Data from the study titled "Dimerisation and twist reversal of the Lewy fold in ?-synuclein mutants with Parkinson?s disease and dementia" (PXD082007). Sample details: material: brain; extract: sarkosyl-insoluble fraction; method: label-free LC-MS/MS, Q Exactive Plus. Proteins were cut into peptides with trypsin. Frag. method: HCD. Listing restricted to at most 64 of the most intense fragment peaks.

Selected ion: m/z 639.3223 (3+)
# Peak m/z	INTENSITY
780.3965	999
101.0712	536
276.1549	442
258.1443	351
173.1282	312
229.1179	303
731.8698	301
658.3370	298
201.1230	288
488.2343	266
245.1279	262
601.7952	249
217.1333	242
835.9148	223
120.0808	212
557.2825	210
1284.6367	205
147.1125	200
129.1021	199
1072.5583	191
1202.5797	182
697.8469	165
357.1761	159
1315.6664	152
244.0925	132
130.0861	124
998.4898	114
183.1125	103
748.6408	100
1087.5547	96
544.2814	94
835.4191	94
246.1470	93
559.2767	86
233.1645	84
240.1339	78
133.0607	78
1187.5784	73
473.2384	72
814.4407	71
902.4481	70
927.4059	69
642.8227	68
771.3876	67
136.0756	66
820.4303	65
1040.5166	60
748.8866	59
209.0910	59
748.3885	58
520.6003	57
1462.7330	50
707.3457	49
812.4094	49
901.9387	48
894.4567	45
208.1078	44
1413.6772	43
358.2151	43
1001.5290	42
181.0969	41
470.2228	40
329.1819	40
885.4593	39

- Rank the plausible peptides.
  LDQPFIDC[Carbamidomethyl]IRVAPDEK
Assignment confidence: 99%

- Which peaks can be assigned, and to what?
  y13++ = 780.3965, immonium Q = 101.0712, y2 = 276.1549, y2-H2O = 258.1443, b2 = 229.1179, y12++ = 731.8698, y6 = 658.3370, a2 = 201.1230, y4 = 488.2343, internal-PF = 245.1279, y10++ = 601.7952, internal-PF-CO = 217.1333, y14-NH3++ = 835.9148, immonium F = 120.0808, y1 = 147.1125, y1-H2O = 129.1021, y10 = 1202.5797, b3 = 357.1761, y11 = 1315.6664, internal-DQ = 244.0925, y1-NH3 = 130.0861, y9 = 1087.5547, y9++ = 544.2814, y14-H2O++ = 835.4191, y5 = 559.2767, internal-PFID = 473.2384, y7 = 814.4407, y15++ M+1 = 902.4481, y13-H2O++ = 771.3876, y13+++ = 520.6003, y12 = 1462.7330, y15++ = 901.9387, y4-H2O = 470.2228, a3 = 329.1819